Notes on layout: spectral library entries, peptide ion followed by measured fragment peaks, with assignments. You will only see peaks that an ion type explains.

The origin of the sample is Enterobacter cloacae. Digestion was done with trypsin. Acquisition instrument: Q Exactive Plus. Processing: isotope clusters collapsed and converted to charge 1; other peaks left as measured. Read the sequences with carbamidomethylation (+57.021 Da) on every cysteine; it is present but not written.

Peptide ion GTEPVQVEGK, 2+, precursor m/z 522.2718
74.061:5.9% Imm-T
84.045:11.7% Imm-E-H2O
84.082:15.2% Imm-K-NH3
101.072:6.1% Imm-Q
102.056:46.4% Imm-E
129.103:16.2% y1-H2O
131.082:11.1% a2
141.066:38.8% b2-H2O
147.113:8.0% y1
159.077:15.3% b2
204.135:13.2% y2
270.109:19.0% b3-H2O
325.188:16.6% internal PVQ
333.177:8.0% y3
424.259:4.7% internal PVQV
432.247:16.2% y4
543.278:9.1% y5-NH3
553.299:6.2% internal PVQVE
560.304:14.7% y5
659.375:10.0% y6
756.427:100.0% y7
867.455:6.0% y8-H2O
Probability correct: 0.99

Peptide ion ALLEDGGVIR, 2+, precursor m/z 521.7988
84.045:2.9% Imm-E-H2O
86.097:100.0% Imm-L/I
102.056:2.6% Imm-E
157.134:68.1% a2
175.119:13.8% y1
185.129:55.2% b2
185.164:4.5% internal VI-CO
199.181:6.5% internal LL-CO
213.161:2.3% internal VI
215.139:15.7% internal LE-CO
227.176:3.8% internal LL
243.134:14.0% internal LE
288.203:3.1% y2
298.213:7.3% b3
358.161:4.1% internal LED
429.738:1.8% y8++
444.295:3.4% y4
501.315:42.4% y5
616.342:65.4% y6
727.374:9.3% y7-H2O
745.386:75.6% y7
858.469:75.6% y8
Probability correct: 0.99